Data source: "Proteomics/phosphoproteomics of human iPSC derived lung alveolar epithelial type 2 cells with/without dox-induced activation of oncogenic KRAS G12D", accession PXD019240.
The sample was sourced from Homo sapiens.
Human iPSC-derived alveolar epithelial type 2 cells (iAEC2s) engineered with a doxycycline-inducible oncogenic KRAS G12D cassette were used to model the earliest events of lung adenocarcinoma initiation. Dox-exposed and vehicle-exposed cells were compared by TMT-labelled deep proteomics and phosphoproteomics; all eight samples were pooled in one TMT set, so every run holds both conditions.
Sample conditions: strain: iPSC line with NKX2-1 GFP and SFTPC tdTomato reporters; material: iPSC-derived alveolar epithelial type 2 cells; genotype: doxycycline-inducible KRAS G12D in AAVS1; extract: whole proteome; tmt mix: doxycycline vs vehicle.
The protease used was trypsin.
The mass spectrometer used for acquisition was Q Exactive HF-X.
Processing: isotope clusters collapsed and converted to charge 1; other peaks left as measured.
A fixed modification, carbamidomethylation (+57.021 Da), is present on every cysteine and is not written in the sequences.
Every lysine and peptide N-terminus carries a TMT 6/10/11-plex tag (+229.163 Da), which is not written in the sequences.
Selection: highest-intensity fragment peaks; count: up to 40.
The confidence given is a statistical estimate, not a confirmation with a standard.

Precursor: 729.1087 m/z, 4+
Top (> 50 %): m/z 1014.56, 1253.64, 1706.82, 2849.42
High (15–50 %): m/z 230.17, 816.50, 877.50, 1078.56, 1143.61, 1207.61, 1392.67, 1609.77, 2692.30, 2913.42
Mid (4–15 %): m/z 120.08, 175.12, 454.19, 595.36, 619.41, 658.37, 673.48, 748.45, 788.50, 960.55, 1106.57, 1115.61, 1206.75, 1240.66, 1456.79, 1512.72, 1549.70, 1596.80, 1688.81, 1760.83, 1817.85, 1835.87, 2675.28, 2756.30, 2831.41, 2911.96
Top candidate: KNDM(ox)DEPPSGDFGGDEEKSR [very strong, 99%]
Modifications: oxidation on M4
Elemental formula: C113[13C]12H196N29[15N]3O45S
Calculated mass: 2912.4067 Da
Explained intensity: 67%
Bonds covered: 11 of 19
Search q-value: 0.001
Protein: Chromodomain-helicase-DNA-binding protein 4 (CHD4, Q14839)
Organism: Homo sapiens
Observed mass: 2912.406 Da
Peak annotations:
175.12 → y1
619.41 → y3
748.45 → y4
877.50 → y5
1106.57 → y8
1253.64 → y9
1512.72 → y12
1609.77 → y13
1706.82 → y14
1835.87 → y15
816.50 → b3
1078.56 → b5
1207.61 → b6
1688.81 → y14-H2O
1817.85 → y15-H2O
1014.56 → b5-CH4SO
1143.61 → b6-CH4SO
1240.66 → b7-CH4SO
1596.80 → b11-CH4SO
673.48 → a2
788.50 → a3
2913.42 → parent
454.19 → internal PPSGD
120.08 → immonium F
230.17 → intact tag